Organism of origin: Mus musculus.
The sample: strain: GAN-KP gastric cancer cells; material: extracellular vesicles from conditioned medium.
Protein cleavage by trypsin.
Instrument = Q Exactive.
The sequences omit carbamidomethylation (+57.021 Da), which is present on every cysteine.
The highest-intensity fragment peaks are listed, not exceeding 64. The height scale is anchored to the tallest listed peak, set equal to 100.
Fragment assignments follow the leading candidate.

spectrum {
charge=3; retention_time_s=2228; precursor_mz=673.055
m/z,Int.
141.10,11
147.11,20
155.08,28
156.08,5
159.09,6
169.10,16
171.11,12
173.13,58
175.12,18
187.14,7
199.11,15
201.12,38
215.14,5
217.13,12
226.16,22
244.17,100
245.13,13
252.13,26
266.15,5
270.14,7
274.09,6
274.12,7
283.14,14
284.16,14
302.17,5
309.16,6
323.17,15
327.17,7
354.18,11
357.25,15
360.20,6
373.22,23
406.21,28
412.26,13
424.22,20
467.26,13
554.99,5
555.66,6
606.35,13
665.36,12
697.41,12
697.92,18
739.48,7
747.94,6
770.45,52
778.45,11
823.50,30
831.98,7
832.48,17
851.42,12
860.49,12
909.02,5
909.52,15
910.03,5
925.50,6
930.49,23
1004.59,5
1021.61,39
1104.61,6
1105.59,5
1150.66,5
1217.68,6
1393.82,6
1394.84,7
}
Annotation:
- y1 +K, 147.11
- y2 +P, 244.17
- y3 +L, 357.25
- y8, 823.50
- y8²⁺, 412.26
- y10 +PT, 1021.61
- y13 +PFK, 1393.82
- y13²⁺, 697.41
- y14²⁺ +T, 747.94
- y16²⁺ +PA, 831.98
- y17²⁺ +G, 860.49
- y18²⁺ +P, 909.02
- y18³⁺, 606.35
- b2 +VT, 201.12
- y2-H2O, 226.16
- a2, 173.13
- int(PGP), 252.13
- int(PAT), 270.14
- int(PGQ), 283.14
- int(PGPA), 323.17
- int(GPAT), 327.17
- int(PGQA), 354.18
- int(PFK), 373.22
- int(PGQAI), 467.26
- y13²⁺ iso1, 697.92
- y13 iso1, 1394.84
Ranking:
1) VTPGPATPFKPTPGQAILPK (confidence 99%)
Calculated mass: 2016.1408 Da
Explained intensity: 55%
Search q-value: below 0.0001
Protein match: Uncharacterized protein C6orf132 homolog (Q91Z58)
Protein positions: 639-658
Precursor neutral mass: 2016.143 Da
Order taken from the database: V1-T2, P5-A6, P8-K10, P11-T12, P13-I17